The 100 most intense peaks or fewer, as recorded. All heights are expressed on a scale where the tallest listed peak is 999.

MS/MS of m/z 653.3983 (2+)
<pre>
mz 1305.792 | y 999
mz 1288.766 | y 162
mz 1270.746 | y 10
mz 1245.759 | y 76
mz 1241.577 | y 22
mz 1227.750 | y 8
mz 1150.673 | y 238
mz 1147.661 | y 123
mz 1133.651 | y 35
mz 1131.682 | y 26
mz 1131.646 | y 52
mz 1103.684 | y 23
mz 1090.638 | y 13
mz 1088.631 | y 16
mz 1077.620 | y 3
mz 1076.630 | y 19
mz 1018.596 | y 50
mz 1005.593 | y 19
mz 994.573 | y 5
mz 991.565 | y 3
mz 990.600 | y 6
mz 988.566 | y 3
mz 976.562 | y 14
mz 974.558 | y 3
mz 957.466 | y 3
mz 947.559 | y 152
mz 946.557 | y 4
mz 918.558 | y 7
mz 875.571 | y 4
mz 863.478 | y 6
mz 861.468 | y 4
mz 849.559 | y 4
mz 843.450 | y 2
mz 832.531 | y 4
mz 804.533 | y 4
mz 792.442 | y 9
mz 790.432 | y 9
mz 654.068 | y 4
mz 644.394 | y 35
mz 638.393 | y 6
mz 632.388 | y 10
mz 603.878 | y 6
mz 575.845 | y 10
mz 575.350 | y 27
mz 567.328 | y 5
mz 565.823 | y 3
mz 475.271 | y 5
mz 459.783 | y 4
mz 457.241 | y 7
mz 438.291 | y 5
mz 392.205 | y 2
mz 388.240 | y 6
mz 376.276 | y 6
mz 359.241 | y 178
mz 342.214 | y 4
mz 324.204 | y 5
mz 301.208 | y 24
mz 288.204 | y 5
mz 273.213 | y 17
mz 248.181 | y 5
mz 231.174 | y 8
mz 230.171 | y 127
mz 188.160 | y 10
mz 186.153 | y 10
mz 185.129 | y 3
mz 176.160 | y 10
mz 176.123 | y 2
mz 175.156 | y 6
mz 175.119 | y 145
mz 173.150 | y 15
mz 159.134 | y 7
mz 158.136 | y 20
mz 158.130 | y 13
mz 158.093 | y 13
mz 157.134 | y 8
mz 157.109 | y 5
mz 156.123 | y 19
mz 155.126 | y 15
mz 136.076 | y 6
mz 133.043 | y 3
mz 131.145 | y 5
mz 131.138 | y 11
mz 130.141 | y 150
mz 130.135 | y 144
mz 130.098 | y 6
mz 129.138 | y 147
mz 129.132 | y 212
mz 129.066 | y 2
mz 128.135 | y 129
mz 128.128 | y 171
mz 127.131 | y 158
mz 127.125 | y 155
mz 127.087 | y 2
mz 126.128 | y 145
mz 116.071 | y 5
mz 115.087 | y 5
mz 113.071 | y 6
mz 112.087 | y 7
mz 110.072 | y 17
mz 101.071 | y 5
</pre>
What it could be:
  [TMT6plex]-ASSK[TMT6plex]DAIR: good, 95%
Mods: a TMT 6/10/11-plex tag on the N-terminus and a TMT 6/10/11-plex tag on K4
Chemical formula: C50[13C]8H102N14[15N]2O17
Intensity explained: 75%
Backbone bonds with an ion: 7 of 7
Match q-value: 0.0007
Protein: Nucleolar RNA helicase 2 (DDX21, Q9NR30)
Measured neutral mass: 1304.782 Da
Fragment annotation: y1 at 175.119 | y2 at 288.204 | y3 at 359.241 | y6 at 918.558 | y6++ at 459.783 | y7 at 1005.593 | b1 at 301.208 | b2 at 388.240 | b3 at 475.271 | b4 at 832.531 | b5 at 947.559 | b6 at 1018.596 | b7 at 1131.682 | y1-H2O at 157.109 | y1-NH3 at 158.093 | y3-NH3 at 342.214 | y4-NH3 at 457.241 | y7-NH3 at 988.566 | a1 at 273.213 | a4 at 804.533 | a6 at 990.600 | a7 at 1103.684 | p-H2O++ at 644.394 | p at 1305.792 | imm R-NH3 at 112.087 | intact tag at 230.171 | reporter at 126.128 | reporter at 127.125 | reporter at 127.131 | reporter at 128.128 | reporter at 128.135 | reporter at 129.132 | reporter at 129.138 | reporter at 130.135 | reporter at 130.141 | reporter at 131.138 | reporter at 131.145 | y1 isotope at 176.123 | intact tag isotope at 231.174

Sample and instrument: The sample was prepared from Homo sapiens. The sample: strain: iPSC line with NKX2-1 GFP and SFTPC tdTomato reporters; material: iPSC-derived alveolar epithelial type 2 cells; genotype: doxycycline-inducible KRAS G12D in AAVS1; extract: whole proteome; tmt mix: doxycycline vs vehicle. Proteolysis was carried out with trypsin. MS/MS acquired on Q Exactive HF-X. The peak lists were processed by MaxQuant, which moves fragments of known charge to their 1+ m/z.